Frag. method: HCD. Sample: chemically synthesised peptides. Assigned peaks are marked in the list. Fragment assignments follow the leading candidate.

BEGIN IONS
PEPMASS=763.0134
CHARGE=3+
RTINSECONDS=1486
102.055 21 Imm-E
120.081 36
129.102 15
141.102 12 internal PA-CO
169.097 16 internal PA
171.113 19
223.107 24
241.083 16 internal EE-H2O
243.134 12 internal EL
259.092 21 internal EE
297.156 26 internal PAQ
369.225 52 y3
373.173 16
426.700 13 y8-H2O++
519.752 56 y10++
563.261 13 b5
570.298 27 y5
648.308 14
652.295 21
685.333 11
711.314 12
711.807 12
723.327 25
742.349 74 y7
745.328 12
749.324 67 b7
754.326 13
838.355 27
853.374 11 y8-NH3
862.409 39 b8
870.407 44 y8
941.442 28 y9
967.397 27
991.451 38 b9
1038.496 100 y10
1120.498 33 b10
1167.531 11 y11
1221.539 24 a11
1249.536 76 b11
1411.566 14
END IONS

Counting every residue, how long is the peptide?
Peptide length = 21 residues.

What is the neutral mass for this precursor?
Computed: 2286.018 Da. Method: (m/z − 1.00728) × 3.

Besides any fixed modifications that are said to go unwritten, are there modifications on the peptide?
The answer is no.

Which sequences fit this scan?
RSSTMGELEEEPAQGDSNPPR, 0.99

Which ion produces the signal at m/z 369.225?
That peak, m/z 369.225, is y3: the last 3 residues (PPR), charge 1+.

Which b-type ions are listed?
b5, b7, b8, b9, b10 and b11.

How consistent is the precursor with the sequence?
The expected m/z is 763.0134, making the error +0.1 ppm.